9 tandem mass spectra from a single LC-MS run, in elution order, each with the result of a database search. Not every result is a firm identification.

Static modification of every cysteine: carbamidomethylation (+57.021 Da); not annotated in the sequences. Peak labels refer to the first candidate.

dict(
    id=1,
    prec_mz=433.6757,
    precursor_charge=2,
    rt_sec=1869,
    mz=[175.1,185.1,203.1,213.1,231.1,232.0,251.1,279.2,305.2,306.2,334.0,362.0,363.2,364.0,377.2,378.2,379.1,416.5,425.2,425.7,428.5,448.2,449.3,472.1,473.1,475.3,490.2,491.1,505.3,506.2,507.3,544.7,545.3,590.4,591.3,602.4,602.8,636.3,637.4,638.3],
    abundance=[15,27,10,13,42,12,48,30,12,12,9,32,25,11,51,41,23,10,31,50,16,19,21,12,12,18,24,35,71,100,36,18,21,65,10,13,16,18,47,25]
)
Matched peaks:
175.1 y1 +R
306.2 y2 +M
377.2 y3 +A
448.2 y4 +A
505.3 y5 +G
636.3 y6 +M
231.1 b2 +DD
362.0 b3 +M
490.2 b5 +GA
213.1 b2-H2O
472.1 b5-H2O
203.1 a2
334.0 a3
Shortlist:
1. DDMGAAMR (99%)
Monoisotopic mass: 865.3422 Da; Mass error: -6.2 ppm; Matched intensity: 30%; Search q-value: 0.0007

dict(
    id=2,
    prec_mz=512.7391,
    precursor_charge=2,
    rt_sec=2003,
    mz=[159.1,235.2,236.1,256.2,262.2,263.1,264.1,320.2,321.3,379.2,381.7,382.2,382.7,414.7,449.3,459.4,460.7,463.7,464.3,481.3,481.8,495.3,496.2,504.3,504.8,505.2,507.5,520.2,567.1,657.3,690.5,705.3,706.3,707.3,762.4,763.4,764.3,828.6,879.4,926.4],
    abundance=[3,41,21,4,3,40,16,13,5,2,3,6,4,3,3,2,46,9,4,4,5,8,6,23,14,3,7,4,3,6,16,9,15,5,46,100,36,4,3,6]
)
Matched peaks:
262.2 y2 +DK
705.3 y7
762.4 y8 +G
381.7 y8²⁺
463.7 y9²⁺ +Y
263.1 b2 +VY
320.2 b3 +G
763.4 b8
235.2 a2
764.3 b8+i
Shortlist:
1. VYGPGGTMDK (90%)
Monoisotopic mass: 1023.4695 Da; Mass error: -5.7 ppm; Matched intensity: 54%; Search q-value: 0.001

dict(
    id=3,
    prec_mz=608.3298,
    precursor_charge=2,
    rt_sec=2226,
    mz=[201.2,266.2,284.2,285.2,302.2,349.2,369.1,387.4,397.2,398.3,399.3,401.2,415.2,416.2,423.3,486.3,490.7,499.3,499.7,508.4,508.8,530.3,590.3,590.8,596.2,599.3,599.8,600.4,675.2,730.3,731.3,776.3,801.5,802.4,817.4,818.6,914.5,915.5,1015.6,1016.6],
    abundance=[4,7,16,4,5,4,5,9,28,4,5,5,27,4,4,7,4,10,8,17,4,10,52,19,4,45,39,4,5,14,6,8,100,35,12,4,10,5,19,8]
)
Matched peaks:
349.2 y3 +SDK
801.5 y7
401.2 y7²⁺
914.5 y8 +L
1015.6 y9 +T
508.4 y9²⁺
201.2 b2 +VT
302.2 b3 +T
415.2 b4 +L
499.3 y9-H2O²⁺
284.2 b3-H2O
397.2 b4-H2O
387.4 a4
599.3 parent-H2O²⁺
416.2 b4+i
802.4 y7+i
915.5 y8+i
1016.6 y9+i
Shortlist:
1. VTTLPVQQSDK (90%)
Monoisotopic mass: 1214.6507 Da; Mass error: -4.6 ppm; Matched intensity: 61%; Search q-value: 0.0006

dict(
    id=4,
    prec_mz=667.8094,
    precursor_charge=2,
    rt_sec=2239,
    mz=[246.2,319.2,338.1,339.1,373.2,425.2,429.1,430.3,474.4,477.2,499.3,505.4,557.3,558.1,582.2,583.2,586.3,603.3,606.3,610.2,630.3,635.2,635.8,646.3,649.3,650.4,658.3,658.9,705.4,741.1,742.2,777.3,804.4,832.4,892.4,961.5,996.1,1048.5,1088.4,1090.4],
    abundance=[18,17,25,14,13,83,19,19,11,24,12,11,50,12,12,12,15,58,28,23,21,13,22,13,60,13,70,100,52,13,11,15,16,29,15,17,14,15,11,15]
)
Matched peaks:
319.2 y3 +GSR
477.2 y5 +AS
606.3 y6 +E
705.4 y7 +V
804.4 y8 +V
1048.5 y10 +DE
630.3 b7
658.9 parent-H2O²⁺
Shortlist:
1. TGGADEVVEASGSR (90%)
Monoisotopic mass: 1333.6110 Da; Mass error: -5.0 ppm; Matched intensity: 27%; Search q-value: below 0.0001

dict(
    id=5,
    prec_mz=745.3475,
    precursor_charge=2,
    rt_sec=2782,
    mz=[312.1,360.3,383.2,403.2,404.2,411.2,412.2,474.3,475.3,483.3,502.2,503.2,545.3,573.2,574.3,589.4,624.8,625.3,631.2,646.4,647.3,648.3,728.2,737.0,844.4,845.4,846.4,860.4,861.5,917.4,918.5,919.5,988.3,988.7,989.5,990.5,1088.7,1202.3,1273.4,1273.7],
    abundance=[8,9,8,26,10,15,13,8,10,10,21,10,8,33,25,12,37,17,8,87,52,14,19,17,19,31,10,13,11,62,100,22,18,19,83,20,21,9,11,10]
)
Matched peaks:
360.3 y4
475.3 y5 +D
589.4 y6 +N
646.4 y7 +G
860.4 y9 +DV
917.4 y10 +G
624.8 y13²⁺ +CVA
403.2 b3 +LEC
502.2 b4 +V
573.2 b5 +A
844.4 b8 +GDV
474.3 a4
545.3 a5
404.2 b3+i
503.2 b4+i
Shortlist:
1. LECVAGDVGNDAAAK (99%)
Monoisotopic mass: 1488.6879 Da; Mass error: -5.0 ppm; Matched intensity: 39%; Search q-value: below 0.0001

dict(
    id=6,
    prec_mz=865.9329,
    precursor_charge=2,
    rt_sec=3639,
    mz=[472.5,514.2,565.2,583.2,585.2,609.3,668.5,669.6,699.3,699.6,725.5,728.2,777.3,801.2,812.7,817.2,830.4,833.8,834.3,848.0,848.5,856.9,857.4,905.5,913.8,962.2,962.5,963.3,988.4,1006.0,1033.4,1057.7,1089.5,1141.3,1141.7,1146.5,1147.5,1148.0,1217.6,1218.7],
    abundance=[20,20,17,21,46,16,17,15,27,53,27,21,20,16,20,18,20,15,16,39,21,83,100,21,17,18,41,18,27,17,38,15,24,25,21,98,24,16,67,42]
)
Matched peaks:
905.5 y9
962.5 y10 +G
1033.4 y11 +A
514.2 y5-NH3
857.4 parent-H2O²⁺
Shortlist:
1. VNTNGLVAGSSAEDVAAR (55%)
2. something else (45%)

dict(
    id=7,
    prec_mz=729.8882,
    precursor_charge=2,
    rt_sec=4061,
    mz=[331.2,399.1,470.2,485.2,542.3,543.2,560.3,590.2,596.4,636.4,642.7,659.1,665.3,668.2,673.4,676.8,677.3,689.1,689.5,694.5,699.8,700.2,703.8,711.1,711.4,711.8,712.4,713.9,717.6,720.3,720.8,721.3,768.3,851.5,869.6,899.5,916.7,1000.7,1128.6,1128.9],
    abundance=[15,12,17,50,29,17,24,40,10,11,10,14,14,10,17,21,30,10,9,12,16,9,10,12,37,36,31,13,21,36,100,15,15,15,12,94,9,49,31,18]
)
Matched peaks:
590.2 y5
689.5 y6 +V
899.5 y8 +PI
1000.7 y9 +T
1128.6 y10 +Q
331.2 b4
560.3 b6 +QT
869.6 b9 +PIV
542.3 b6-H2O
851.5 b9-H2O
720.8 parent-H2O²⁺
Shortlist:
1. SSGVQTPIVSLNEK (90%)
Monoisotopic mass: 1457.7726 Da; Mass error: -7.3 ppm; Matched intensity: 44%; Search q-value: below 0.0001

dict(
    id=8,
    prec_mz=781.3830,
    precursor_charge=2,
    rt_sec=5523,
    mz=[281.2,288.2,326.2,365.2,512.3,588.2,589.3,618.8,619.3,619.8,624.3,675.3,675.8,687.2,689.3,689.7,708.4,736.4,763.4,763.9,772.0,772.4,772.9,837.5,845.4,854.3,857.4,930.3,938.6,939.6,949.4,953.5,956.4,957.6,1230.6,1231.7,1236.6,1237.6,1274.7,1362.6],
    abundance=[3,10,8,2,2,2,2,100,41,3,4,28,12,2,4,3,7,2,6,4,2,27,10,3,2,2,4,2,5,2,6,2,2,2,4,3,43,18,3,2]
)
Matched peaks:
365.2 y3 +FAK
512.3 y4 +F
708.4 y6 +PV
837.5 y7 +E
938.6 y8 +T
1230.6 y10 +YE
689.3 y11²⁺ +M[Oxidation]
624.3 b5
854.3 b7 +TE
772.4 parent-H2O²⁺
939.6 y8+i
1231.7 y10+i
Shortlist:
1. ALM[Oxidation]YETEPVFFAK (90%)
Monoisotopic mass: 1560.7534 Da; Mass error: -1.3 ppm; Matched intensity: 17%; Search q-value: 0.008

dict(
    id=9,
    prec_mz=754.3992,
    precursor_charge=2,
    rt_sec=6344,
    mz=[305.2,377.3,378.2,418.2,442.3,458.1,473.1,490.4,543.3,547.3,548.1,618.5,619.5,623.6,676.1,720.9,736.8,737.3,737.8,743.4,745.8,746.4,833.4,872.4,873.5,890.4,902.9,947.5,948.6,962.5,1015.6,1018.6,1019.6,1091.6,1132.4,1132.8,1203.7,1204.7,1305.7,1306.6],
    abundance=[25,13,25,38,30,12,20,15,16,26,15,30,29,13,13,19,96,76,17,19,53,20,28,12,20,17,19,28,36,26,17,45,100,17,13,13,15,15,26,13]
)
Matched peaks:
305.2 y3 +TGK
418.2 y4 +L
547.3 y5 +E
618.5 y6 +A
947.5 y9 +DTL
1018.6 y10 +A
377.3 b4
490.4 b5 +I
890.4 b9
1203.7 b12 +AEL
543.3 b6-H2O
872.4 b9-H2O
745.8 parent-H2O²⁺
Shortlist:
1. GTFAIADTLAELTGK (99%)
Monoisotopic mass: 1506.7930 Da; Mass error: -6.0 ppm; Matched intensity: 31%; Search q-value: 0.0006

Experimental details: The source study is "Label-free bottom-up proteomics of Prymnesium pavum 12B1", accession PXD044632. The sample was taken from Prymnesium parvum. Bottom-up label-free proteomics of the haptophyte alga Prymnesium parvum strain 12B1, aimed at finding tryptic peptides that confirm expression of the putative giant PKZILLA polyketide synthase proteins. One cell pellet was digested and injected three times as technical replicates. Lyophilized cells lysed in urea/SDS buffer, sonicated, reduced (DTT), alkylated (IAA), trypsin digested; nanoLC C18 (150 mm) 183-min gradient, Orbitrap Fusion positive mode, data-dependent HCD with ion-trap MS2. Sample conditions: strain: 12B1; material: lyophilized cell pellet; extract: tryptic peptides (urea/SDS lysate). Enzymatic digestion was performed using trypsin. The peptide ions were fragmented by CID; the mass spectrometer was Orbitrap Fusion. Fragment m/z values are accurate only to about 0.5.